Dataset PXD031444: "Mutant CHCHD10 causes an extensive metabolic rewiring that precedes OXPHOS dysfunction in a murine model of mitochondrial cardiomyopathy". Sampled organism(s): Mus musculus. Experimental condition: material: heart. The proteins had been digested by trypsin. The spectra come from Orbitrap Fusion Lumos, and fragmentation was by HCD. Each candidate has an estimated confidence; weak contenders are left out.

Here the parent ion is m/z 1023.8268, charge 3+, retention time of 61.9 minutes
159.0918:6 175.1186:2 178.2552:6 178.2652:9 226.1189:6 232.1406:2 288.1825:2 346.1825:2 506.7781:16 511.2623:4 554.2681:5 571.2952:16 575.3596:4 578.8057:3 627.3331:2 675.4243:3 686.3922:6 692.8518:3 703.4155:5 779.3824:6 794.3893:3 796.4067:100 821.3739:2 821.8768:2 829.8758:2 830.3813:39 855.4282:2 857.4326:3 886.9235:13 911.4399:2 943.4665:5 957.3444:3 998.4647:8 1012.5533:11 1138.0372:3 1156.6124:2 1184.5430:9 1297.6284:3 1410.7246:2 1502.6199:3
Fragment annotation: y1 +R 175.1186, y2 +G 232.1406, y3 +N 346.1825, y5 +PQ 571.2952, y7 +PQ 796.4067, y8 +D 911.4399, y9 +S 998.4647, y10 +W 1184.5430, y11 +L 1297.6284, y12 +L 1410.7246, b2 +[TMTpro]-NR 575.3596, b2^2+ 288.1825, b3 +Q 703.4155, b6 +PPD 1012.5533, b6^2+ 506.7781, b8 +SG 1156.6124, b8^2+ 578.8057, b9^2+ +P 627.3331, b10^2+ +M 692.8518, b12^2+ +C[Carbamidomethyl]D 830.3813, b13^2+ +L 886.9235, b14^2+ +L 943.4665, y5-17 554.2681, y7-17 779.3824, b3-17 686.3922, b12-18^2+ 821.3739, a3 675.4243, internal QP 226.1189, immonium W 159.0918, b12-18^2+ iso1 821.8768
Call: [TMTpro]-NRQPPDSGPMC[Carbamidomethyl]DLLWSDPQPQNGR
Estimated confidence: high
PTMs: a TMTpro tag on the N-terminus and carbamidomethylation on C11
Elemental formula: C123[13C]7H202N38[15N]2O42S2
Calculated mass: 3068.4517 Da
Cleavages seen: 16 of 23
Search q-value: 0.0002
Protein: Serine/threonine-protein phosphatase 5 (Ppp5c, Q60676)
Location: 372-395